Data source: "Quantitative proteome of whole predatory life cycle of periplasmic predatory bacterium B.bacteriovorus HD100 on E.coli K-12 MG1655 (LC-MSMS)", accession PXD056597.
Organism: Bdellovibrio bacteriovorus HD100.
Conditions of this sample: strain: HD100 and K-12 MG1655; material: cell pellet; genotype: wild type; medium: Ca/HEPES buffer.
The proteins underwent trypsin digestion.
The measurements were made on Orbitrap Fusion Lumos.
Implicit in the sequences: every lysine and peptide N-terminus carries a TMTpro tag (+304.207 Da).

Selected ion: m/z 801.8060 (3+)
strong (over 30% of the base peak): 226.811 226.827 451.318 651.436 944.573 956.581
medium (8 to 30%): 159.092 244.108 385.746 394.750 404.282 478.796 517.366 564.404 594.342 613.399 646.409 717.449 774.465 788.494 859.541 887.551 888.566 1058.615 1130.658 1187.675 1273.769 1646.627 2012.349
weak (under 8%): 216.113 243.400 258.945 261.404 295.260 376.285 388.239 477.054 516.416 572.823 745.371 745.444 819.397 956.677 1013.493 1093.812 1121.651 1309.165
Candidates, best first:
* VIEAGLGWGFLPAHSIK (99%)
Modifications: only the fixed ones; Calculated mass: 2402.3971 Da; Precursor error: -0.4 ppm; Cleavages seen: 14 of 16; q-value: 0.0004; Precursor neutral mass: 2402.396 Da; Residues whose order the peaks leave open: F10-L11, P12-A13
Peak identities:
imm W: 159.09
int(GW-CO): 216.11
int(GW): 244.11
a1: 376.29
y4-H2O²⁺: 385.75
y4²⁺: 394.75
b1: 404.28
y1: 451.32
y6²⁺: 478.80
b2: 517.37
y2: 564.40
b3: 646.41
y3: 651.44
b4: 717.45
b5: 774.47
y4: 788.49
b6: 887.55
b7: 944.57
y6: 956.58
b8: 1130.66
b9: 1187.68
y9: 1273.77